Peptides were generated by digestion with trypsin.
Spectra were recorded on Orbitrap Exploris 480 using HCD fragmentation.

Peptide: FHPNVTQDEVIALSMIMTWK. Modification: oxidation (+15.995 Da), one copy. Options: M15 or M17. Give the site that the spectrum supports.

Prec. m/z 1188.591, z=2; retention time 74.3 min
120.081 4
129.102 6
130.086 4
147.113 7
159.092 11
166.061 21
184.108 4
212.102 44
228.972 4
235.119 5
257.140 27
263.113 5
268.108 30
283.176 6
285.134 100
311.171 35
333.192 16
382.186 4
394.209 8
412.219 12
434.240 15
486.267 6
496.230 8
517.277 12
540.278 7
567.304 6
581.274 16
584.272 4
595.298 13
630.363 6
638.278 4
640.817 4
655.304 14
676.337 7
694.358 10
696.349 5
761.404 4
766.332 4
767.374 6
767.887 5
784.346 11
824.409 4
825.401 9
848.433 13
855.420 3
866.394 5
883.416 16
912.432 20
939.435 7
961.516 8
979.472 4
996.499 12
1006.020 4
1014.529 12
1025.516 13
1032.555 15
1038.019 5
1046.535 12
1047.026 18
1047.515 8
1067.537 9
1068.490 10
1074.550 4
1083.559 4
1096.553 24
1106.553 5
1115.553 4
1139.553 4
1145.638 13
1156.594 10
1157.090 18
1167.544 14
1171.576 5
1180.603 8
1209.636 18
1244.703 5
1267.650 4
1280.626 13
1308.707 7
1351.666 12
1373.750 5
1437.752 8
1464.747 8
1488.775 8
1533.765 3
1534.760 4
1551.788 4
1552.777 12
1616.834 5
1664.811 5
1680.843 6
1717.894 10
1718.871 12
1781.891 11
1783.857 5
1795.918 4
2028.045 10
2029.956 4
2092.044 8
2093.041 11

The answer is M17, corresponding to FHPNVTQDEVIALSMIM(+15.99)TWK. M17 accounts for y4 at 581.274, y5 at 694.358 and b16 at 1795.918, which M15 cannot do.

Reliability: 0.99
Fragment annotation:
imm F: 120.08
y1-H2O: 129.10
y1-NH3: 130.09
y1: 147.11
imm W: 159.09
internal PN-CO: 184.11
internal PN: 212.10
internal HP: 235.12
a2: 257.14
b2: 285.13
internal PNV: 311.17
y2: 333.19
b3: 382.19
internal PNVT: 412.22
y3: 434.24
b4: 496.23
y4-CH4SO: 517.28
internal PNVTQ: 540.28
a5: 567.30
y4: 581.27
b10++: 584.27
b5: 595.30
y5-CH4SO: 630.36
b11++: 640.82
internal PNVTQD: 655.30
b12++: 676.34
y5: 694.36
b6: 696.35
y6-CH4SO: 761.40
b14-NH3++: 767.89
b7: 824.41
y6: 825.40
y7-CH4SO: 848.43
y7: 912.43
b8: 939.44
y8-CH4SO: 961.52
y18-CH4SO++: 1014.53
y8: 1025.52
y9-CH4SO: 1032.56
y18-NH3++: 1038.02
y18++: 1046.54
y9: 1096.55
a10: 1139.55
y10-CH4SO: 1145.64
precursor-CH4SO++: 1156.59
precursor-CH4SO++ isotope: 1157.09
b10: 1167.54
y10: 1209.64
y11-CH4SO: 1244.70
b11: 1280.63
y11: 1308.71
b12: 1351.67
y12-CH4SO: 1373.75
y12: 1437.75
b13: 1464.75
y13-CH4SO: 1488.78
b14-H2O: 1533.77
b14-NH3: 1534.76
b14: 1551.79
y13: 1552.78
y14-CH4SO: 1616.83
b15-H2O: 1664.81
y14: 1680.84
y15-CH4SO: 1717.89
y15: 1781.89
b16: 1795.92
y18-CH4SO: 2028.05
y18: 2092.04
y18 isotope: 2093.04